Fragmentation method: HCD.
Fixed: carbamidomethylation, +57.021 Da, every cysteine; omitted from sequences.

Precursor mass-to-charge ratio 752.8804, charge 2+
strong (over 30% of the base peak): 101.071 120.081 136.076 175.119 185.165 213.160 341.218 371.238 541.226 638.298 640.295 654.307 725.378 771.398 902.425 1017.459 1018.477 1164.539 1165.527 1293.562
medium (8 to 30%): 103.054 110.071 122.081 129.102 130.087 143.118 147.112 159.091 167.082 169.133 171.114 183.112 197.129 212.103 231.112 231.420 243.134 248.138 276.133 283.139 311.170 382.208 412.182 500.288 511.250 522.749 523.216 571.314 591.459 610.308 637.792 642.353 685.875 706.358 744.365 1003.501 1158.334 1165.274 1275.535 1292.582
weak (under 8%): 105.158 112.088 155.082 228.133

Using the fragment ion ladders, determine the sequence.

The neutral mass calculated from the precursor m/z 752.8804 and charge 2+ is 1503.746 Da.

Take water plus a proton (19.018) as the start and read the y series from the C-terminus:
y1 175.119: +156.101 = R
y3 371.238: +196.119 = possibly P + V
y4 500.288: +129.050 = E
y5 571.314: +71.026 = A
y6 642.353: +71.039 = A
y7 771.398: +129.045 = E
y8 902.425: +131.027 = M
y9 1017.459: +115.034 = D
y10 1164.539: +147.080 = F
y11 1292.582: +128.043 = Q
From the final y ion to the whole peptide (MH+): 212.17 = possibly L/I + V

b ladder as read from the N-terminus, with a proton (1.007) as the base:
b2 213.160: +212.153 = possibly L/I + V
b3 341.218: +128.058 = Q

What the steps support is {212.153}QFDMEAAE{196.119}R; they leave the rest open.

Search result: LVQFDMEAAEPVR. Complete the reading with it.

Gap 212.153 -> LV (212.152)
Gap 196.119 -> PV (196.121)
Peptide mass: 1503.739 Da (calculated).

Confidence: 0.99
Fragment annotation: 101.071 imm. Q, 112.088 imm. R-NH3, 120.081 imm. F, 169.133 int PV-CO, 175.119 y1, 185.165 a2, 197.129 int PV, 213.160 b2, 228.133 int VQ, 248.138 int QF-CO, 276.133 int QF, 341.218 b3, 371.238 y3, 500.288 y4, 571.314 y5, 637.792 y11-H2O++, 638.298 y11-NH3++, 642.353 y6, 744.365 parent-NH3++, 771.398 y7, 902.425 y8, 1017.459 y9, 1164.539 y10, 1292.582 y11